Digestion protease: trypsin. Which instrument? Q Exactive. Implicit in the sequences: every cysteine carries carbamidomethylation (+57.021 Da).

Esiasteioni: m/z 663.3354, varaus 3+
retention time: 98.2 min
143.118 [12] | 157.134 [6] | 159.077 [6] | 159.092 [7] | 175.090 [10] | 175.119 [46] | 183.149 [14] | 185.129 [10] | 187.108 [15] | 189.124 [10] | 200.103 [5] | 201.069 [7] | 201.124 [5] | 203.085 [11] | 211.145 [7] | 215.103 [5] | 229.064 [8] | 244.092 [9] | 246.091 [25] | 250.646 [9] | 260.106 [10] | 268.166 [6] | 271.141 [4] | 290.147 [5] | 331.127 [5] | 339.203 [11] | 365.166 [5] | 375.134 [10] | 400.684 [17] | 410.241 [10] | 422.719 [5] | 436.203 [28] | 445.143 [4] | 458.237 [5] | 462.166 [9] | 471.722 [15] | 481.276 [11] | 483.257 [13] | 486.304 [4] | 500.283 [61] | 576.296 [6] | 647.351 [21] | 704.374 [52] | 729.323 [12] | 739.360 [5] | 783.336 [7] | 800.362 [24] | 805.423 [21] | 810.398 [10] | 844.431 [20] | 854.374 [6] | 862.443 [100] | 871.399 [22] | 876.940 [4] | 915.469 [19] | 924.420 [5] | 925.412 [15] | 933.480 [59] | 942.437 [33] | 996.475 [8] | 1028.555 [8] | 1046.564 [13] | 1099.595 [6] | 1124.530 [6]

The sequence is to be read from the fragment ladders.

The precursor, m/z 663.3354 with charge state 3+, has neutral mass 1986.984 Da.

We read the y series from the C-terminus, starting from water plus a proton (19.018):
y1 175.119: +156.101 = R
y2 290.147: +115.028 = D
y4 500.283: +210.136 = a gap that could be L/I + P
y5 647.351: +147.068 = F
y6 704.374: +57.023 = G
y7 805.423: +101.049 = T
y8 862.443: +57.020 = G
y9 933.480: +71.037 = A
y10 1046.564: +113.084 = L/I
From the last y ion up to MH+: 941.43 = unidentified residues

b ladder as read from the N-terminus, with a proton (1.007) as the base:
b2 246.091: +245.084 = a gap that could be M + N
b3 375.134: +129.043 = E
b4 462.166: +87.032 = S
b 729.323: +267.157 = unidentified residues
b 800.362: +71.039 = A
b 871.399: +71.037 = A
b 942.437: +71.038 = A

That gives {245.084}ES{267.157}AAALAGTGF{210.136}DR; these steps do not settle the rest. Read L as L or I.

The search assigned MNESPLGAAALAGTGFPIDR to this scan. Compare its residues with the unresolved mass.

MN accounts for the 245.084 gap (calc. 245.083).
PLG accounts for the 267.157 gap (calc. 267.158).
PI accounts for the 210.136 gap (calc. 210.137).
The whole peptide comes to 1986.983 Da, against 1986.984 measured.

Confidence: 99%
Fragment ions:
y8 862.443
y4 500.283
y9 933.480
y6 704.374
y1 175.119
b10 942.437
b2 246.091
b8 800.362
b9 871.399
y7 805.423
y5 647.351
y8-H2O 844.431
y9-H2O 915.469
b10-NH3 925.412
internal PL-CO 183.149
y10 1046.564
y4-NH3 483.257
b7 729.323
internal PLGAAA 481.276
internal PLGA 339.203
internal PLGAA 410.241
internal AL 185.129
b3 375.134
internal NE 244.092
y4++ 250.646
b4 462.166
b2-NH3 229.064
y10-H2O 1028.555
internal PL 211.145
b8-NH3 783.336
internal AL-CO 157.134
internal PLG 268.166
y11-H2O 1099.595
b9-NH3 854.374
internal GT 159.077
b10-H2O 924.420
internal NES 331.127
y8-H2O++ 422.719
y2 290.147
internal GAA 200.103
y9-H2O++ 458.237
internal GAAA 271.141
b4-NH3 445.143